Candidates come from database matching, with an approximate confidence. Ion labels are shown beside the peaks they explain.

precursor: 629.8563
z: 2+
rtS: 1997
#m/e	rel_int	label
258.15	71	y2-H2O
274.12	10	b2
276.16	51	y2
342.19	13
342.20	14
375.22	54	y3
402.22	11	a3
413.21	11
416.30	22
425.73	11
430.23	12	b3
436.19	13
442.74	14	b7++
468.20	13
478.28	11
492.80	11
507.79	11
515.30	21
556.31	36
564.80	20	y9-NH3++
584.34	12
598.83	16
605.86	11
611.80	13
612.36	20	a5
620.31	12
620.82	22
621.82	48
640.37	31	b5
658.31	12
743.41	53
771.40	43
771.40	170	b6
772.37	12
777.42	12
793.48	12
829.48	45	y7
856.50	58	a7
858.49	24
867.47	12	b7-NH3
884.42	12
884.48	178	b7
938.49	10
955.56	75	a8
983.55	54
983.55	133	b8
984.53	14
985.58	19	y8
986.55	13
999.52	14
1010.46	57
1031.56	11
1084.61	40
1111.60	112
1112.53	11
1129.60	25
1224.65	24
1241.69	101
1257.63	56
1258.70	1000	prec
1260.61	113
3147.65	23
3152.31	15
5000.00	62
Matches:
1. IC[+57.0215]RPLMIVEK: confident
Monoisotopic mass: 1257.6937 Da | Share of listed intensity explained: 61% | Bonds covered: 6 of 9 | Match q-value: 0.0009 | Observed mass: 1257.698 Da | Order not shown by the fragments: I1-C2, P4-L5, E9-K10

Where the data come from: The origin of the sample is Adineta vaga. Sample conditions: material: whole animal soluble protein extract. Peptides were generated by digestion with trypsin. MS instrument: timsTOF Pro.